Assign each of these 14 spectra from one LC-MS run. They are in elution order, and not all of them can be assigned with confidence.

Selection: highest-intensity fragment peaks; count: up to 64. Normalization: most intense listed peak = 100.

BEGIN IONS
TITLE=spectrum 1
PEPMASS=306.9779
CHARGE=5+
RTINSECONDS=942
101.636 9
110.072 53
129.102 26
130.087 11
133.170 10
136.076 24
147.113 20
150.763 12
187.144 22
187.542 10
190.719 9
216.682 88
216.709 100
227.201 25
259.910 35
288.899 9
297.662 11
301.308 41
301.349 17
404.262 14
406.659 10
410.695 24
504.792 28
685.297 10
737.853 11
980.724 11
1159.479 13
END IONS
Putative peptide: none found

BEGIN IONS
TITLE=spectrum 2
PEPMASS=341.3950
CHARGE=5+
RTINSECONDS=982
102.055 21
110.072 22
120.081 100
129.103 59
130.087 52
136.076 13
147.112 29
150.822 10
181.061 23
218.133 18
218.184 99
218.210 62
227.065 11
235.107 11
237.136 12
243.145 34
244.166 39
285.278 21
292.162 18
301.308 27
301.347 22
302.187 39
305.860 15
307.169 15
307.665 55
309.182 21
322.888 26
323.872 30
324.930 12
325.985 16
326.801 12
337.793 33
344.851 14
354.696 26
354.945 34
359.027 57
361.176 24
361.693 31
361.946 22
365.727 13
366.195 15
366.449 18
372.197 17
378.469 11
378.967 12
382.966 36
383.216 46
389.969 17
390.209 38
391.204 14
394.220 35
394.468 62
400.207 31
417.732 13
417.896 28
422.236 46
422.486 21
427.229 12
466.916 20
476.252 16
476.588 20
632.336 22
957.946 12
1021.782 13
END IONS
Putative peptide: unassigned

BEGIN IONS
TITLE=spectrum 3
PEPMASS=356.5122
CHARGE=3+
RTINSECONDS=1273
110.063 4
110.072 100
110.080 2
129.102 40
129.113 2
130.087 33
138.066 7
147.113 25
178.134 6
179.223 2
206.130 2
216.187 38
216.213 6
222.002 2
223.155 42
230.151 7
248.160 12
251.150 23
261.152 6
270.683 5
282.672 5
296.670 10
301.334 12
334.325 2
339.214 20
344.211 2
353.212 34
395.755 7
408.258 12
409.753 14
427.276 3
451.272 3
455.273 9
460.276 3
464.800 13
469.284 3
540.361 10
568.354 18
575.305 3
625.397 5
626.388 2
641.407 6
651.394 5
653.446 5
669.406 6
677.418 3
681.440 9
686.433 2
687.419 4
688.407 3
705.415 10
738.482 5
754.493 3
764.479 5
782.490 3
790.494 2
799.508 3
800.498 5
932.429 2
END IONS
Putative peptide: not identified

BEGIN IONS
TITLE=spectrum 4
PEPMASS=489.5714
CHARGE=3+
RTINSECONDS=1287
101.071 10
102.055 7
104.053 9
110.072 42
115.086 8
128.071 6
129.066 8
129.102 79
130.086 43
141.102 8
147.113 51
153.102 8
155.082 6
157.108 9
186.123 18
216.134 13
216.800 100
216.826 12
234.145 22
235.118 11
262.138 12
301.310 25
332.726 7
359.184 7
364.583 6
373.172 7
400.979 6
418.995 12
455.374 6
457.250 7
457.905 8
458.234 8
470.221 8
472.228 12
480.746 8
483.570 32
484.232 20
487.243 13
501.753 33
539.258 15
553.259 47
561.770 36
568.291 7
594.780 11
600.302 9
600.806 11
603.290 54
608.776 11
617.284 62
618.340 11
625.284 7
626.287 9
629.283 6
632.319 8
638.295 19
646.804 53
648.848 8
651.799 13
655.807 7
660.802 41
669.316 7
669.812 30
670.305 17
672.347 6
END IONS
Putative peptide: RMAAGVRMECQSK
Assignment confidence: 0.90
Other possibilities: nothing close
Peaks accounted for: 129.10 y_1-H2O, 617.28 b_11++, 646.80 y_12-H2O++, 147.11 y_1, 553.26 b_10++, 130.09 y_1-NH3, 660.80 b_12++, 501.75 b_9++, 483.57 precursor-H2O+++, 234.15 y_2, 216.13 y_2-H2O, 651.80 b_12-H2O++, 487.24 b_5, 235.12 b_5-H2O++, 608.78 b_11-NH3++, 101.07 imm. Q, 104.05 imm. M, 470.22 b_5-NH3, 359.18 b_3, 655.81 y_12++, 102.06 imm. E

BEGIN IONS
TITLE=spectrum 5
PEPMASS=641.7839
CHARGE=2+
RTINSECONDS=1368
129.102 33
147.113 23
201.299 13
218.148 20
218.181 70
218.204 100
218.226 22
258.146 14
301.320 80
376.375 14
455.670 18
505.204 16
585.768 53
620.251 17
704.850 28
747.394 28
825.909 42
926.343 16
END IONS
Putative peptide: not identified

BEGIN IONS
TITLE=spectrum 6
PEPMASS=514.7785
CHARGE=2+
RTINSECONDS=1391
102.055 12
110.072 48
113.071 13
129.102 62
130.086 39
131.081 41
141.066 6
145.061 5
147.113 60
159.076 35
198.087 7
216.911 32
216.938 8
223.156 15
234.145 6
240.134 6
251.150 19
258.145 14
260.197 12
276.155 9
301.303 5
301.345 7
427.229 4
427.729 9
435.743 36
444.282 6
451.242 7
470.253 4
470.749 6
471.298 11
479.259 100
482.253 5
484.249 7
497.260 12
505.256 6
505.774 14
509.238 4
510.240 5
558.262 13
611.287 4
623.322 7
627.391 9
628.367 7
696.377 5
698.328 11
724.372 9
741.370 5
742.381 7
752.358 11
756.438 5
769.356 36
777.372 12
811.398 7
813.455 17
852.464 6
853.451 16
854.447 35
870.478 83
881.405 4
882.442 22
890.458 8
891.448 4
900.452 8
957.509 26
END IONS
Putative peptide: unidentified

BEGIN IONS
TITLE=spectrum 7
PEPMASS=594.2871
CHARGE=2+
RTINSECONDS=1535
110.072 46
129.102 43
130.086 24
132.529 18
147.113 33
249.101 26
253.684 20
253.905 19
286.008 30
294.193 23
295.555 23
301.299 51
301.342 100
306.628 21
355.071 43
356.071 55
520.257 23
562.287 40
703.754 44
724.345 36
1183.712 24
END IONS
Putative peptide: unassigned

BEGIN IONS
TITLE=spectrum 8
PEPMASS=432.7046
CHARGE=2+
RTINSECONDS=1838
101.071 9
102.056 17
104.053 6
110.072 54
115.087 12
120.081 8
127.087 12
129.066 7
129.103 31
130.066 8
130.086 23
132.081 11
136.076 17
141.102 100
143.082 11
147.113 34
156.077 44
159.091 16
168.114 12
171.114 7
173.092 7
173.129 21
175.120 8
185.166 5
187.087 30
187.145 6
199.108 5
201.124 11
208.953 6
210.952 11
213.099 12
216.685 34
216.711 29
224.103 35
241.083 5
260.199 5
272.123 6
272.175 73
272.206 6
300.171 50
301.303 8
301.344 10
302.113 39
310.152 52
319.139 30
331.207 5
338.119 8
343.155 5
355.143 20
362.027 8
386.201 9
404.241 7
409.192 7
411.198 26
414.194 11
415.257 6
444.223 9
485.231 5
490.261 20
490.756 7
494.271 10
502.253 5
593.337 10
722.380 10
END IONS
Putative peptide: unknown

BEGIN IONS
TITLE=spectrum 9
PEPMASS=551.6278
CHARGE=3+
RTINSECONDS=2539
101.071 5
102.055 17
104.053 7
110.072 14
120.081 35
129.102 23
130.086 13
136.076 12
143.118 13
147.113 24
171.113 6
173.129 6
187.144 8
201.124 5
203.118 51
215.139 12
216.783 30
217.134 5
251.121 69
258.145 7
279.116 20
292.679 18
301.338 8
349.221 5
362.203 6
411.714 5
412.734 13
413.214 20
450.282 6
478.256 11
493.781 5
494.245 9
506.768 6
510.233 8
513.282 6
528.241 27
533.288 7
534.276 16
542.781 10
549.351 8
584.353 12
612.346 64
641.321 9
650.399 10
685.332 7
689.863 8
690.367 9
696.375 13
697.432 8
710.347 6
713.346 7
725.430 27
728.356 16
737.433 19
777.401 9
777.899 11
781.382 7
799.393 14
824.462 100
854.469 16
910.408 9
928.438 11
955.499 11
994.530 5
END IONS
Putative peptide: AIRDGVIEASINHEK at M+1
Assignment confidence: 0.90
Other possibilities: nothing close
Peaks accounted for: 612.35 b_6, 725.43 b_7, 147.11 y_1, 129.10 y_1-H2O, 413.21 y_3, 102.06 imm. E, 854.47 b_8, 110.07 imm. H, 130.09 y_1-NH3, 584.35 a_6, 697.43 a_7, 510.23 y_4-NH3, 258.15 y_2-H2O, 781.38 y_7-NH3, 513.28 b_5, 710.35 y_6-NH3, 994.53 b_10-H2O
Probably co-isolated: FMSSTVFRK, 2+, precursor 551.79. Ions: 279.12 b_2, 450.28 y_3, 549.35 y_4, 650.40 y_5, 737.43 y_6, 824.46 y_7, 955.50 y_8

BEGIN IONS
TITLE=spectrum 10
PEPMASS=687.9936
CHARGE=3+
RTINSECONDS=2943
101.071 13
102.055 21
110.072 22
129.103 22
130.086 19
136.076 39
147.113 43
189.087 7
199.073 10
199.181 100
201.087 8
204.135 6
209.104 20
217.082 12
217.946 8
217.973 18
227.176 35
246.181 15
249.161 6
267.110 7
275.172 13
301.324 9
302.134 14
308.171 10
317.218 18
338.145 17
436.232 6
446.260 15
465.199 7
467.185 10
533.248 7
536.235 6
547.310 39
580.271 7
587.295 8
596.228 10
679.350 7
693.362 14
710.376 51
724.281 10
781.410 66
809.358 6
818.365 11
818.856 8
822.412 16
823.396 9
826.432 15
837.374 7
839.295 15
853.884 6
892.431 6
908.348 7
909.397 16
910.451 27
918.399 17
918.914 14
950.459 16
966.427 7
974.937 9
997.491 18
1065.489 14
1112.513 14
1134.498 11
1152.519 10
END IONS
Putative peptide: no confident match

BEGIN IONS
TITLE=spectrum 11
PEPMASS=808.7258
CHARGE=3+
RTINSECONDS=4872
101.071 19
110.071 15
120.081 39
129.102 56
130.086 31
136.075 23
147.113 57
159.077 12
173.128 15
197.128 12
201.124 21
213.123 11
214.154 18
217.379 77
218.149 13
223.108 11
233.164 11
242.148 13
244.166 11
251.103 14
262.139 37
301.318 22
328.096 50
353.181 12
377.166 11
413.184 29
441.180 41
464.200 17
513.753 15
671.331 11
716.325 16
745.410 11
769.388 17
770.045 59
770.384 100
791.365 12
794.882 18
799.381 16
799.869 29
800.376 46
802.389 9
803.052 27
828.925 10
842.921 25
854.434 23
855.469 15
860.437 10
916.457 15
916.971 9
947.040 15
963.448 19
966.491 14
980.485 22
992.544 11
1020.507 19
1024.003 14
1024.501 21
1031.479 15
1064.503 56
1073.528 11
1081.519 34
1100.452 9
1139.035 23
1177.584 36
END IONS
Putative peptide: none found

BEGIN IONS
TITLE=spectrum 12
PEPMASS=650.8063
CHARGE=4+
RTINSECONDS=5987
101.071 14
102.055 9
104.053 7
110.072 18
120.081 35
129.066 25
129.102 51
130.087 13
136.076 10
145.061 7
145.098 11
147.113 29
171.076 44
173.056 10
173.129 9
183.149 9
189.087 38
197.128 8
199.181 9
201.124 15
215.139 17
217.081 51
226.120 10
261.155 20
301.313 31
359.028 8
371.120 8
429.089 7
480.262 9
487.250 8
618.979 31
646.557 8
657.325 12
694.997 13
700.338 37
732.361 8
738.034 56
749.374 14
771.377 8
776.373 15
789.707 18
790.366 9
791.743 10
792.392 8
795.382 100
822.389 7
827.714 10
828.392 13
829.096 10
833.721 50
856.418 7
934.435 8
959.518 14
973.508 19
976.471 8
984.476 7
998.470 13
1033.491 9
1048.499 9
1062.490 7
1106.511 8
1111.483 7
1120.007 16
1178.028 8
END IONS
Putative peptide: TDGDIEDDRLAAMFREFTQQNK
Assignment confidence: 0.98
Other possibilities: nothing close
Peaks accounted for: 795.38 y_20+++, 738.03 y_18+++, 217.08 b_2, 129.10 y_1-H2O, 833.72 y_21+++, 189.09 a_2, 700.34 y_11++, 120.08 imm. F, 618.98 y_15+++, 147.11 y_1, 261.16 y_2, 776.37 y_19+++, 101.07 imm. Q, 130.09 y_1-NH3, 657.33 y_16+++, 173.06 internal DG, 102.06 imm. E, 1033.49 y_8-NH3, 792.39 y_13++, 976.47 y_16-H2O++, 646.56 precursor-NH3++++, 371.12 b_4-H2O, 1106.51 b_19++, 145.06 internal DG-CO, 104.05 imm. M

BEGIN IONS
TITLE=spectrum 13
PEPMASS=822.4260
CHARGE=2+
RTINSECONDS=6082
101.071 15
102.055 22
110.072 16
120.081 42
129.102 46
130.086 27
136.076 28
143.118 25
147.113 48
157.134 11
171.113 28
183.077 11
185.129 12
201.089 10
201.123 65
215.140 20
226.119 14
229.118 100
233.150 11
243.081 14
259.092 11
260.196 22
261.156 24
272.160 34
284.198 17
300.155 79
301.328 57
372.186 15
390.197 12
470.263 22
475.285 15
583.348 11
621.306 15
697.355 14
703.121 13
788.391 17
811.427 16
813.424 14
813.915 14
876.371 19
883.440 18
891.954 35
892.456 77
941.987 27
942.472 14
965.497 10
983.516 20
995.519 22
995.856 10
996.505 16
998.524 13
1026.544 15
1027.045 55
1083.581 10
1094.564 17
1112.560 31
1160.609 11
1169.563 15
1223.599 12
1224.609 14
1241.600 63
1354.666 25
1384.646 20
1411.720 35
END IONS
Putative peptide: EAETPRSVLEEIGLT
Assignment confidence: 0.90
Other possibilities: nothing close
Peaks accounted for: 300.16 internal EIG, 1241.60 b_11, 1411.72 b_13, 272.16 y_3-H2O, 1112.56 b_10, 102.06 a_1, 215.14 y_2-H2O, 983.52 b_9, 284.20 internal IGL, 621.31 b_11++, 813.92 precursor-NH3++, 813.42 precursor-H2O++, 1224.61 b_11-H2O isotope, 697.36 b_13-H2O++, 1223.60 b_11-H2O, 183.08 b_2-H2O, 233.15 y_2, 201.09 b_2, 965.50 b_9-H2O

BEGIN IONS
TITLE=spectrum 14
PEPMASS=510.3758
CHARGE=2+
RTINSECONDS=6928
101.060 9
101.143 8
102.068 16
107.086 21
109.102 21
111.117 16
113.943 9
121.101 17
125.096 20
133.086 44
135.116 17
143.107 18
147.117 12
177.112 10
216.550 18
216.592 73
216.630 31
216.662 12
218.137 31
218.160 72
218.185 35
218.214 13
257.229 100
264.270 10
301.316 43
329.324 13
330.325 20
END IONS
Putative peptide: unknown

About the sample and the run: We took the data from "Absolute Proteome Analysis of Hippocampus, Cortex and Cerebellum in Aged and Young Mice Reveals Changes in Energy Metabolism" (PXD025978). Sample source (organism): Mus musculus. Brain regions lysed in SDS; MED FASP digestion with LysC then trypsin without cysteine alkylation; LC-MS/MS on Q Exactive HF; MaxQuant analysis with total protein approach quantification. Conditions of this sample: strain: C57BL/10J; extract: SDS lysate, MED FASP LysC and trypsin digest. Digestion of the proteins employed trypsin. MS/MS on Q Exactive HF, fragmentation by HCD.